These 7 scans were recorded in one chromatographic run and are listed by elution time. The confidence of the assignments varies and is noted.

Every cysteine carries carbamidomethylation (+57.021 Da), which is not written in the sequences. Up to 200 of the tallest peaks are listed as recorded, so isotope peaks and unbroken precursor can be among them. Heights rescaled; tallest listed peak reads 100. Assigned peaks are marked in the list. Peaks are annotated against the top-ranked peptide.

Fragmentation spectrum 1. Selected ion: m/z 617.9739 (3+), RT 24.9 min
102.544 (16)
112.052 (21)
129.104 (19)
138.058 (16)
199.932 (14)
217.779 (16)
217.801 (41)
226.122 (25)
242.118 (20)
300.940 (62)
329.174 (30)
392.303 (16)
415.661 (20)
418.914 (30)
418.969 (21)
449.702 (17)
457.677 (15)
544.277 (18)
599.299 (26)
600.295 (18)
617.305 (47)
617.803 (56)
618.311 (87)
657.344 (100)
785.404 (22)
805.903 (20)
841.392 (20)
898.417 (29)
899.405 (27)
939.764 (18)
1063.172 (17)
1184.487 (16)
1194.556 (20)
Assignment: no reliable match

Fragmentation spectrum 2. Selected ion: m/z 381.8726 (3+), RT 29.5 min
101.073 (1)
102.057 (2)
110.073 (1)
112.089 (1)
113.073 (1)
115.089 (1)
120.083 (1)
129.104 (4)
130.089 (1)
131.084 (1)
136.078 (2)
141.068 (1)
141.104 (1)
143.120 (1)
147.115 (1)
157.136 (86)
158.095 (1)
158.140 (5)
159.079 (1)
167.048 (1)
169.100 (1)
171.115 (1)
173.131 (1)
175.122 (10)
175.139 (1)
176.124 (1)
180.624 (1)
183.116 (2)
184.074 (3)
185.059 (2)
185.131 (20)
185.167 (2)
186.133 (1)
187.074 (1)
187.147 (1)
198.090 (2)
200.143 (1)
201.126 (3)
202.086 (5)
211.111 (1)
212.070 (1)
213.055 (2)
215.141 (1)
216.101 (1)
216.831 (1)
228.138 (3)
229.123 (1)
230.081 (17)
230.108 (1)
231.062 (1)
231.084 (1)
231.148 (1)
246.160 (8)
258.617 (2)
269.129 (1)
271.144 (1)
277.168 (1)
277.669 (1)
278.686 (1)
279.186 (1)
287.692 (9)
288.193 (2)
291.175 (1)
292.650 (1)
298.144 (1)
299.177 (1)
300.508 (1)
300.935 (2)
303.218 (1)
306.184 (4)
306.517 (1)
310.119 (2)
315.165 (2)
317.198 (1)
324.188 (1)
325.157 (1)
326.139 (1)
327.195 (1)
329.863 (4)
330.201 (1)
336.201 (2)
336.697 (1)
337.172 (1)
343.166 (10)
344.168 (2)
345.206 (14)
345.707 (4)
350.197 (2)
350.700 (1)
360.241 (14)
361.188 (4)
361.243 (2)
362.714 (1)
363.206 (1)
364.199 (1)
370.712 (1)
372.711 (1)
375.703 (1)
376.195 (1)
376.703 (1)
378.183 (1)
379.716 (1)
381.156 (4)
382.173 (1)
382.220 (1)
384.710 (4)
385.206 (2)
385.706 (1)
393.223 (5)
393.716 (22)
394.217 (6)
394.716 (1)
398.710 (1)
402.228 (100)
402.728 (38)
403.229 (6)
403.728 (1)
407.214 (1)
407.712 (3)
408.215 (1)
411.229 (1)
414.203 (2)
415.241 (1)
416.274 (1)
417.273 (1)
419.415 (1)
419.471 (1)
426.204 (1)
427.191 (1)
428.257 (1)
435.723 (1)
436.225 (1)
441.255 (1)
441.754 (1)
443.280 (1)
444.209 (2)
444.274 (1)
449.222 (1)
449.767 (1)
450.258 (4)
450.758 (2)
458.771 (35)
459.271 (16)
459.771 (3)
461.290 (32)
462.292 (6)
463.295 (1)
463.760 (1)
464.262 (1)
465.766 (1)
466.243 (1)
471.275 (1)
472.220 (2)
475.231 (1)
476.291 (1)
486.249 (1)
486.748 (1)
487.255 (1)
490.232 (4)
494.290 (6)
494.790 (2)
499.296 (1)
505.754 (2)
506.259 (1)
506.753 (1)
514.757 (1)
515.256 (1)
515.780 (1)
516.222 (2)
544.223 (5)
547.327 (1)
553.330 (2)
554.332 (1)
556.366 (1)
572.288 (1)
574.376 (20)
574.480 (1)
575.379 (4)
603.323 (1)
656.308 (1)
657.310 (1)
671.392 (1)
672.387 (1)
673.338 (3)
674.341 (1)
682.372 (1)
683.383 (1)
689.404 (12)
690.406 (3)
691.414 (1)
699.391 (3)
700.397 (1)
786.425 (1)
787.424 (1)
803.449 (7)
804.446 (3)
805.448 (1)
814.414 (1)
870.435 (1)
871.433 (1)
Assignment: unknown

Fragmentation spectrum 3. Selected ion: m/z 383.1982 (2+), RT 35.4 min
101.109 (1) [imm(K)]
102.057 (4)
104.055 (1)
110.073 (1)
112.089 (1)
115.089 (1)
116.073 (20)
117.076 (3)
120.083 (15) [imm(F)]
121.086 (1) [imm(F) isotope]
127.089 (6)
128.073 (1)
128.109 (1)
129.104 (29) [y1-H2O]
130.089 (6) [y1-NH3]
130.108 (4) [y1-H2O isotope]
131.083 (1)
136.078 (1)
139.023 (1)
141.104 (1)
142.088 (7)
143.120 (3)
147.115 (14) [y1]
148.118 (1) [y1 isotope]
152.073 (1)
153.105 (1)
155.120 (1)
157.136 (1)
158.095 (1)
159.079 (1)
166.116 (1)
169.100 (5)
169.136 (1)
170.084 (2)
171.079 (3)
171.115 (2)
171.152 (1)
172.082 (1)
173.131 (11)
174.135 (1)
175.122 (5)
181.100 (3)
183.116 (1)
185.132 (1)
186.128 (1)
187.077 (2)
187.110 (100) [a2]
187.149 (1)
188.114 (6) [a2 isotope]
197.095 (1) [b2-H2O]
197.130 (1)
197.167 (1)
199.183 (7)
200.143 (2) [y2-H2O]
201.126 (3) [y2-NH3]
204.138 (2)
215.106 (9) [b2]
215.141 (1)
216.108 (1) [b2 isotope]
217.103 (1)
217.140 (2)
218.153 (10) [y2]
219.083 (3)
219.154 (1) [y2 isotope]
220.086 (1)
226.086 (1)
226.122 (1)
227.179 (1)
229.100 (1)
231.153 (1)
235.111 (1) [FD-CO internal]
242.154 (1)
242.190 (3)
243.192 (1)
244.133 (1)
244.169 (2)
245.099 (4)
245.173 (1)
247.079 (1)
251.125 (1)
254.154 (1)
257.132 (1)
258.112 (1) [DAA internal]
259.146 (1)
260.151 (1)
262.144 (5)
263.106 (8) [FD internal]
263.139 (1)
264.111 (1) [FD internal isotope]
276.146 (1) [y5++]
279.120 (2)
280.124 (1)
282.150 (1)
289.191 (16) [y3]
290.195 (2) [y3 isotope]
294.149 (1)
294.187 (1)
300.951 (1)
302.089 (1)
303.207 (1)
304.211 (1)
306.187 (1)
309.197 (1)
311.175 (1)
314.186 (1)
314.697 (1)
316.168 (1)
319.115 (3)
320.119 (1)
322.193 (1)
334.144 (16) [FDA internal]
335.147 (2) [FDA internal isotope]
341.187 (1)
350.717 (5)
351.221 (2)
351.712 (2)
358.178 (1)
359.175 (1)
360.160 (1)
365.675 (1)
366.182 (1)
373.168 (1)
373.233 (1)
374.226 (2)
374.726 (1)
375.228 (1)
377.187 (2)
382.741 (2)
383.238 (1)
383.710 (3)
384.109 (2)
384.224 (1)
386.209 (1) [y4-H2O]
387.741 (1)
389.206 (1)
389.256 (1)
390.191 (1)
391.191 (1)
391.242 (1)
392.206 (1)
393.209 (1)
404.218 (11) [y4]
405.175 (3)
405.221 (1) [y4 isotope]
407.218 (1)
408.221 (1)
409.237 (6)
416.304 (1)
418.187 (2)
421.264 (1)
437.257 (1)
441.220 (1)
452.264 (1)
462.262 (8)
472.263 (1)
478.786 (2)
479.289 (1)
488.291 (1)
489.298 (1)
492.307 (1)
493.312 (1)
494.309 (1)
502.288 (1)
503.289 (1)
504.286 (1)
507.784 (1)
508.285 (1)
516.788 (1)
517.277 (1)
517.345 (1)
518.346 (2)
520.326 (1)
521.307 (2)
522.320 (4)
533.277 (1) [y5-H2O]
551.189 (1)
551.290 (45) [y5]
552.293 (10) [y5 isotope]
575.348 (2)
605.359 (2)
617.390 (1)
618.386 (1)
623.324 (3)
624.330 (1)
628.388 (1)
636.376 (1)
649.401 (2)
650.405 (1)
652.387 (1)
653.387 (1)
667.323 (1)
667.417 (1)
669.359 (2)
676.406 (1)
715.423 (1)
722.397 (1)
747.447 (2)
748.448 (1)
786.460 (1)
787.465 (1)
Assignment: DVFDAAK
Confidence in the match: 80%
Also possible: none found

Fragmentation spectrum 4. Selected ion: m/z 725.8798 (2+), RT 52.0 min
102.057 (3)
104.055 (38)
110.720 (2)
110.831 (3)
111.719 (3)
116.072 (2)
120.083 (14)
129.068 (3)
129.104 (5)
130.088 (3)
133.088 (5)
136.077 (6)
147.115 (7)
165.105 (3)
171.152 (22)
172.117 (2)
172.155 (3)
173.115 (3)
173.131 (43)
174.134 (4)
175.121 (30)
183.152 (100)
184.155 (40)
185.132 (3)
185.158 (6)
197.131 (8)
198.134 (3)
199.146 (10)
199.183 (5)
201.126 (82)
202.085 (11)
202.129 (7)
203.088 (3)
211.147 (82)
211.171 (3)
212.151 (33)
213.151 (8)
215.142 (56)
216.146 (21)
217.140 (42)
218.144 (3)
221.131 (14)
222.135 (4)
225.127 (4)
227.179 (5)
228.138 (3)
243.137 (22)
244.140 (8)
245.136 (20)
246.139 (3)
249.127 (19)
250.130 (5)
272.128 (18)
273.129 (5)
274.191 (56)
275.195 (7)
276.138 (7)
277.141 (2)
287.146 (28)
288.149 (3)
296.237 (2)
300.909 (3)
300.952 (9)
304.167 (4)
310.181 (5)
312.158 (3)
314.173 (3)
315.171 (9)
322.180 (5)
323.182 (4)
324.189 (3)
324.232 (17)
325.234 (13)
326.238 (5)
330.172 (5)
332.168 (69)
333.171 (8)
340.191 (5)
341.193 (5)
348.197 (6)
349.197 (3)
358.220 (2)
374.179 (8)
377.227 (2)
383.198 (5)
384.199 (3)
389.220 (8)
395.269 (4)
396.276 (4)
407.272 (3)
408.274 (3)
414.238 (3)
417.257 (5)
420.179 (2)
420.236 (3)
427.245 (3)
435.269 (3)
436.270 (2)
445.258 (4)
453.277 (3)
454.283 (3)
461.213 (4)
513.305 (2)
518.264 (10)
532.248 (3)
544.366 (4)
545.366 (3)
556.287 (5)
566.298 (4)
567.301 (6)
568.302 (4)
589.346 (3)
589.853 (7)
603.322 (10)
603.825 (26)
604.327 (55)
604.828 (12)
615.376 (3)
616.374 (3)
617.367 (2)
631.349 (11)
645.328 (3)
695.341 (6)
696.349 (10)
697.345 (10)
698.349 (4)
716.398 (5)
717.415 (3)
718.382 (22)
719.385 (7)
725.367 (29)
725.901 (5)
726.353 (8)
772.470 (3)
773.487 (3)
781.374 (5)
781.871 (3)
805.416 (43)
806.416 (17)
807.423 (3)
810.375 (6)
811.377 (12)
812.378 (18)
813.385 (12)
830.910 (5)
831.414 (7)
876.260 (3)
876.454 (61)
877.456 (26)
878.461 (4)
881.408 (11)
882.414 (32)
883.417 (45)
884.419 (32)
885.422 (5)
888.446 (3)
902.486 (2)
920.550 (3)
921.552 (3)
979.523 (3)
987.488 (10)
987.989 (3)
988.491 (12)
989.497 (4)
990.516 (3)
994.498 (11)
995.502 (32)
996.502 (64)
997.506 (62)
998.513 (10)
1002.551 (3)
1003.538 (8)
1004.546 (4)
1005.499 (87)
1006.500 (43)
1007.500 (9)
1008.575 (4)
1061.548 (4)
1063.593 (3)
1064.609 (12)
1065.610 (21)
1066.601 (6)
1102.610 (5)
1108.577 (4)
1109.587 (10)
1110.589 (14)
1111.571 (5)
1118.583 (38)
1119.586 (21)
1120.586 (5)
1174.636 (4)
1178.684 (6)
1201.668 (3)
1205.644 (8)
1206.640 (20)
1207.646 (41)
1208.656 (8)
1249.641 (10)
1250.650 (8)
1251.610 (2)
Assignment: no confident match

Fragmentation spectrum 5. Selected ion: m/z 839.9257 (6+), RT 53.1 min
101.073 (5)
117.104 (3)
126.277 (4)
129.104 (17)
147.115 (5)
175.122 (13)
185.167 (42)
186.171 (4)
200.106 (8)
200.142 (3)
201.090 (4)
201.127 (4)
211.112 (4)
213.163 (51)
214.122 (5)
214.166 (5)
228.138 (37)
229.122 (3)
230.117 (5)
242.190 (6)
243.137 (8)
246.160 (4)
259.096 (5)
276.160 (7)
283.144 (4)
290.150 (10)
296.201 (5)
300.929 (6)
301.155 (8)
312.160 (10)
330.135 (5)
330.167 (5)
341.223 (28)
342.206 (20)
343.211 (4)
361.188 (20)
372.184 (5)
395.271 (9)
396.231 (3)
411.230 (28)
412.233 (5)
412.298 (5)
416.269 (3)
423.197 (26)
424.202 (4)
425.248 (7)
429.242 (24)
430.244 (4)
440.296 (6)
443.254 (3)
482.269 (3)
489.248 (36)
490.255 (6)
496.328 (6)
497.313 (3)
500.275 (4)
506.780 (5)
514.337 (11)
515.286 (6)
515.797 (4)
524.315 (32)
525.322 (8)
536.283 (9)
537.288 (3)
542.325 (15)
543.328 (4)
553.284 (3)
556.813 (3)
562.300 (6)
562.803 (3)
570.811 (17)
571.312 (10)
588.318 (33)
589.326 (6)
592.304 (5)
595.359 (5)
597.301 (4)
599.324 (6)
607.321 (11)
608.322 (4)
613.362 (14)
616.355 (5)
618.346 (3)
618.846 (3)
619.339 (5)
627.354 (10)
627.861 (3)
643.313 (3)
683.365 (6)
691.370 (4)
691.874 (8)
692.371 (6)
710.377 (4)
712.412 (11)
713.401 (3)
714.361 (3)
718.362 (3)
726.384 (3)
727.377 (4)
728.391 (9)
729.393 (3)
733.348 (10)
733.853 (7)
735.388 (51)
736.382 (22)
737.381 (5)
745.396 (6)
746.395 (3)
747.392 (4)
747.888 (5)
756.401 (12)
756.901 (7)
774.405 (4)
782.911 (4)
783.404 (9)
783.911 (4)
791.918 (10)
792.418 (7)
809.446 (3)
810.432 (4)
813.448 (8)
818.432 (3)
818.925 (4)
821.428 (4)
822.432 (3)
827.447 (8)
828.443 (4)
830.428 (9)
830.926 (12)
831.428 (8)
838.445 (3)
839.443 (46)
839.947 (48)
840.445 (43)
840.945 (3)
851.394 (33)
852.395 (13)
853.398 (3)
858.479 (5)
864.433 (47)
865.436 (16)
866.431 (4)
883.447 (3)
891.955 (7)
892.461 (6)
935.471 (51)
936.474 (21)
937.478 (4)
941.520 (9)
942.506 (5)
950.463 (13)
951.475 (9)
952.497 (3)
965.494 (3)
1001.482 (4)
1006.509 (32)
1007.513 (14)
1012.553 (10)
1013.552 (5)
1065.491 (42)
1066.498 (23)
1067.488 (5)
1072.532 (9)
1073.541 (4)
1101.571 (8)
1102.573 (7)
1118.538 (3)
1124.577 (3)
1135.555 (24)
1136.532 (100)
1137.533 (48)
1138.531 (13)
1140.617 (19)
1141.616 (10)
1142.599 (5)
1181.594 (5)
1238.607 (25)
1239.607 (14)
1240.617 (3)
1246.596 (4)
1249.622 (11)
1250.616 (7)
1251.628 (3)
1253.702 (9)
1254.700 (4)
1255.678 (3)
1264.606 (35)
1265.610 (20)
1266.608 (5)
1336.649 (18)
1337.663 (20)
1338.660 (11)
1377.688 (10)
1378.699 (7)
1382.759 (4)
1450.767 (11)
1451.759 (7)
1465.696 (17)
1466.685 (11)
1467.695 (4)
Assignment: unassigned

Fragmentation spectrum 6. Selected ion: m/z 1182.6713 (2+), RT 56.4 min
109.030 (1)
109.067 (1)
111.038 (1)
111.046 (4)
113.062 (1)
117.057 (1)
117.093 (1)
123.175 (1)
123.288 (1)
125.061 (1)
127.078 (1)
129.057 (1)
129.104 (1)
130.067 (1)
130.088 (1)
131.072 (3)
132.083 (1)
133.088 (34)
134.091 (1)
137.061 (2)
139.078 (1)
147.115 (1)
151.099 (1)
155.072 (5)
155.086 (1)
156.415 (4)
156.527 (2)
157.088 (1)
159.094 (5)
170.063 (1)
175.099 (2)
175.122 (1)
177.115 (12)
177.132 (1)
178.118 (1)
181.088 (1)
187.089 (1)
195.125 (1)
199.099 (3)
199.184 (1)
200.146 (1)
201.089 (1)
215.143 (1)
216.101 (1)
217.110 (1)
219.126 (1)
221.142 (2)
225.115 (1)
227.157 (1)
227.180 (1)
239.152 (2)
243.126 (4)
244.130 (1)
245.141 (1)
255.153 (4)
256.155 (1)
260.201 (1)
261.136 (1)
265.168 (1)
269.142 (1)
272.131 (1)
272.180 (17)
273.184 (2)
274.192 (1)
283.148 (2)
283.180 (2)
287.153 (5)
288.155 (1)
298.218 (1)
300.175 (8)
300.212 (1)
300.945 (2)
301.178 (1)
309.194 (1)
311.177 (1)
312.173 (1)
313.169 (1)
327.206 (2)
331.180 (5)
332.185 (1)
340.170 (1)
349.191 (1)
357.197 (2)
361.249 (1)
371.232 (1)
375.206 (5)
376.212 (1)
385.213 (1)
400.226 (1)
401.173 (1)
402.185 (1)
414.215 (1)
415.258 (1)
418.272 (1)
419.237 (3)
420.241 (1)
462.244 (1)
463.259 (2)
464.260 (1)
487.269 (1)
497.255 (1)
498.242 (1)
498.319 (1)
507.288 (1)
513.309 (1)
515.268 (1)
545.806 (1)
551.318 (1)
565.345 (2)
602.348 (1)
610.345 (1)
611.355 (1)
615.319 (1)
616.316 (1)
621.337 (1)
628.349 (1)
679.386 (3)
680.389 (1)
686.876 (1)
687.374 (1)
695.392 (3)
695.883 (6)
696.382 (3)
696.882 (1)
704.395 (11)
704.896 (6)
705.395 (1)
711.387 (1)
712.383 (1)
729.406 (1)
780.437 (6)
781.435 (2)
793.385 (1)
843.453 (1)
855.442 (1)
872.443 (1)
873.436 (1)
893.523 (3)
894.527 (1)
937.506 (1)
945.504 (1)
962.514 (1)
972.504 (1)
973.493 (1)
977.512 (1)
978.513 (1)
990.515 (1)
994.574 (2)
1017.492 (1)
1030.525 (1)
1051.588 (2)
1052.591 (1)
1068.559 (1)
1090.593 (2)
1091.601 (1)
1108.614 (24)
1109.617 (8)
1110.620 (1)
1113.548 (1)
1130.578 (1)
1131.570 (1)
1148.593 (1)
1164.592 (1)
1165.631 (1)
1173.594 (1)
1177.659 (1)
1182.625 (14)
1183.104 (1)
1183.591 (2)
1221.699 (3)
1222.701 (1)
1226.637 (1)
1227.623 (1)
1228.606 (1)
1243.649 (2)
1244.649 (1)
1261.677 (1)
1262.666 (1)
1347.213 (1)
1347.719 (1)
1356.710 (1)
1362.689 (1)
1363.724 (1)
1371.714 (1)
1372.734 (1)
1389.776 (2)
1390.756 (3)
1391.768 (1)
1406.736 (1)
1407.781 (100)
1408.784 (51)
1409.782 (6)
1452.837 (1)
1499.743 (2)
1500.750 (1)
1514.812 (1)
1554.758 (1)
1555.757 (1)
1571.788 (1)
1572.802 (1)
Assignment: unknown

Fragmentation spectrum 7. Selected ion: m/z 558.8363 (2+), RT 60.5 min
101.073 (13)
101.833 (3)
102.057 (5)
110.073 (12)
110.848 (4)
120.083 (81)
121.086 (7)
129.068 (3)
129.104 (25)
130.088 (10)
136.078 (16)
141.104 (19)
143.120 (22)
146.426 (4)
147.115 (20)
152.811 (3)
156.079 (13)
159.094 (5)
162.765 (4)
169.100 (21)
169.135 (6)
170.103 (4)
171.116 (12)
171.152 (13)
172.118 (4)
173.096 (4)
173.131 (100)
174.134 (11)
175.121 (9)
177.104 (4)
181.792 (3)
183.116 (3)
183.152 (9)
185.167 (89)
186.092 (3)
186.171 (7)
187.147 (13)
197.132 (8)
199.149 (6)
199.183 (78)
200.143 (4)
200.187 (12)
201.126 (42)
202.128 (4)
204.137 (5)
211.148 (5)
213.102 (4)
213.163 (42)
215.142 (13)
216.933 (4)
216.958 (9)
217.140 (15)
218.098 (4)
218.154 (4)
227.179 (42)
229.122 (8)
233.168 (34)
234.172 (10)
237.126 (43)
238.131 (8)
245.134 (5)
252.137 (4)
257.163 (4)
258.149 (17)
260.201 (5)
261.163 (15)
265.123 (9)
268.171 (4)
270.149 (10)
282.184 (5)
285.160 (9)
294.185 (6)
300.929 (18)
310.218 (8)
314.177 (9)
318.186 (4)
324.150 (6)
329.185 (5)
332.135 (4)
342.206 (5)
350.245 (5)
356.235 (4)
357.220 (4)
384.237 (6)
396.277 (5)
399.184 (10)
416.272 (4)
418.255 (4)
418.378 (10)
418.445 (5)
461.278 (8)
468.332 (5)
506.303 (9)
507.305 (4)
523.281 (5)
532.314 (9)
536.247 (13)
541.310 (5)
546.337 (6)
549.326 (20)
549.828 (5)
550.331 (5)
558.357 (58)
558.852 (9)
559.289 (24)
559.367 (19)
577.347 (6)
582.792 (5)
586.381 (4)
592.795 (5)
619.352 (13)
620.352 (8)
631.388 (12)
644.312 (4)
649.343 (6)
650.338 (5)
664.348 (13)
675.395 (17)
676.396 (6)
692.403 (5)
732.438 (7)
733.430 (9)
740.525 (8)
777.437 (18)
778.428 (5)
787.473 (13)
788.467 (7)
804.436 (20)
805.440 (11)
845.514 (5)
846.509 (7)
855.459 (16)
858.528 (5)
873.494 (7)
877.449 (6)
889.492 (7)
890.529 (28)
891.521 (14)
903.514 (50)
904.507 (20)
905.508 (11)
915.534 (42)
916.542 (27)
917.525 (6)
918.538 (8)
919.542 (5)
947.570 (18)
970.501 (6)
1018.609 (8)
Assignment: no peptide assigned

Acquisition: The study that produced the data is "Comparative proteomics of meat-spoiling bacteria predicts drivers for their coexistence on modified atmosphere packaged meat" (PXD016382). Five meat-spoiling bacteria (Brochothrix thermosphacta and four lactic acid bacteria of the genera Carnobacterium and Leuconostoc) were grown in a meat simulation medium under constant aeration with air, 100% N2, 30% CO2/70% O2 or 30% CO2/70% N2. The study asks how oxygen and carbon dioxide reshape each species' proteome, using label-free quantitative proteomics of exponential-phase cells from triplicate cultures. Sample details: material: bacterial cells; medium: meat simulation medium; time: exponential growth phase. The protease here was trypsin. Tandem mass spectra were obtained on Q Exactive HF-X by means of HCD fragmentation.